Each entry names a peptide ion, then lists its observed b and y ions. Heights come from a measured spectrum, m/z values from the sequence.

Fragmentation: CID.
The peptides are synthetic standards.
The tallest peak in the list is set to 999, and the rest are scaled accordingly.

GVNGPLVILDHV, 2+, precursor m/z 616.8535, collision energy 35
<peaks>
255.145	27 = y2+
271.140	52 = b3+
328.162	112 = b4+
348.208	1 = y6++
370.172	83 = y3+
425.214	6 = b5+
453.276	85 = y8++
483.256	275 = y4+
538.809	999 = y10++
558.314	202 = b11++
588.343	38 = y11++
596.340	490 = y5+
637.367	110 = b7+
695.409	107 = y6+
750.451	94 = b8+
808.493	19 = y7+
863.535	46 = b9+
905.545	366 = y8+
962.567	228 = y9+
978.562	17 = b10+
1076.610	117 = y10+
1115.621	11 = b11+
</peaks>

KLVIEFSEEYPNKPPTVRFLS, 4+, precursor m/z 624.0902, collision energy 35
<peaks>
219.134	43 = y2+
242.186	52 = b2+
292.194	30 = b5++
311.190	31 = y5++
341.255	176 = b3+
366.202	30 = y3+
409.245	90 = b7++
410.240	80 = y7++
419.243	767 = y11+++
454.339	365 = b4+
458.766	284 = y8++
473.766	759 = b8++
516.612	111 = y13+++
522.303	290 = y4+
522.814	290 = y9++
526.612	129 = b13+++
538.287	698 = b9++
558.963	215 = b14+++
579.835	352 = y10++
583.381	687 = b5+
588.637	271 = y15+++
591.314	247 = b15+++
624.996	4 = b16+++
637.660	73 = y16+++
680.674	153 = y17+++
709.893	999 = y12++
710.053	999 = b18+++
718.369	144 = y18+++
722.420	134 = y6+
725.367	89 = b12++
730.450	257 = b6+
751.391	64 = y19+++
774.414	378 = y13++
789.414	322 = b13++
817.482	204 = b7+
819.472	339 = y7+
837.940	117 = b14++
838.936	101 = y14++
886.467	115 = b15++
916.525	710 = y8+
946.524	239 = b8+
986.525	27 = b17++
1020.507	22 = y17++
1044.620	72 = y9+
1064.575	30 = b18++
1075.567	625 = b9+
1126.583	84 = y19++
1158.663	1 = y10+
1194.652	3 = b20++
1238.630	202 = b10+
1255.716	7 = y11+
</peaks>

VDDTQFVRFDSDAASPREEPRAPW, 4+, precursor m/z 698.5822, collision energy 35
<peaks>
215.103	34 = b2+
302.150	6 = y2+
330.130	34 = b3+
347.514	1 = y8+++
373.187	2 = y3+
378.195	1 = y6++
379.865	1 = y9+++
408.876	1 = y10+++
431.177	38 = b4+
432.555	8 = y11+++
456.234	1 = y12+++
481.241	48 = b8++
494.576	4 = y13+++
523.587	11 = y14+++
529.288	1 = y4+
554.775	12 = b9++
559.236	46 = b5+
569.294	29 = y9++
610.952	10 = y16+++
612.810	170 = y10++
626.341	82 = y5+
636.634	23 = b17+++
648.328	168 = y11++
655.804	46 = b11++
683.847	106 = y12++
706.304	17 = b6+
713.318	21 = b12++
722.663	14 = b19+++
741.360	183 = y13++
745.031	510 = y19+++
748.836	56 = b13++
755.383	5 = y6+
784.876	348 = y14++
787.717	391 = y20+++
805.373	67 = b7+
827.871	8 = b15++
830.726	6 = b22+++
842.390	106 = y15++
863.077	12 = b23+++
876.397	1 = b16++
884.426	11 = y7+
898.084	999 = y23+++
915.924	165 = y16++
954.448	2 = b17++
961.474	14 = b8+
1018.969	1 = b18++
1040.527	1 = y8+
1043.509	1 = y18++
1083.490	3 = b19++
1108.542	4 = b9+
1137.580	1 = y9+
1223.569	5 = b10+
1224.612	3 = y10+
1310.601	1 = b11+
</peaks>

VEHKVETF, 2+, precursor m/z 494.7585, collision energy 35
<peaks>
166.086	57 = y1+
229.118	110 = b2+
247.640	1 = b4++
267.134	98 = y2+
297.174	2 = b5++
312.174	2 = y5++
361.695	11 = b6++
366.177	84 = b3+
380.703	999 = y6++
396.177	10 = y3+
412.219	269 = b7++
445.224	129 = y7++
495.245	4 = y4+
593.341	49 = b5+
623.340	129 = y5+
722.383	111 = b6+
760.399	349 = y6+
823.431	46 = b7+
889.441	18 = y7+
</peaks>

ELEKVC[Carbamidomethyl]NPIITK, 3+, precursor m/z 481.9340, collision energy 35
<peaks>
147.113	16 = y1+
181.126	3 = y3++
243.134	15 = b2+
248.160	57 = y2+
286.194	425 = y5++
300.174	17 = b5++
343.216	110 = y6++
361.245	272 = y3+
372.177	73 = b3+
380.189	21 = b6++
423.231	270 = y7++
437.210	53 = b7++
472.765	799 = y8++
474.329	56 = y4+
536.813	999 = y9++
571.381	451 = y5+
599.340	56 = b5+
601.334	251 = y10++
649.345	25 = b11++
657.876	38 = y11++
685.424	309 = y6+
845.455	39 = y7+
</peaks>

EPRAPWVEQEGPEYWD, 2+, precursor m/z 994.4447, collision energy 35
<peaks>
320.124	136 = y2+
383.204	16 = b3+
454.241	39 = b4+
483.187	120 = y3+
483.246	120 = b8++
547.275	22 = b9++
551.294	9 = b5+
612.230	18 = y4+
640.307	19 = b11++
709.283	276 = y5+
737.373	105 = b6+
753.355	20 = b13++
766.304	589 = y6+
834.886	287 = b14++
836.441	309 = b7+
881.397	67 = y14++
895.347	348 = y7+
927.926	999 = b15++
965.484	338 = b8+
1023.405	204 = y8+
1093.542	136 = b9+
1152.448	439 = y9+
1222.585	267 = b10+
1251.516	271 = y10+
1279.607	112 = b11+
1376.659	49 = b12+
1437.596	17 = y11+
1505.702	86 = b13+
1534.649	167 = y12+
1605.686	77 = y13+
1668.765	40 = b14+
1761.787	10 = y14+
</peaks>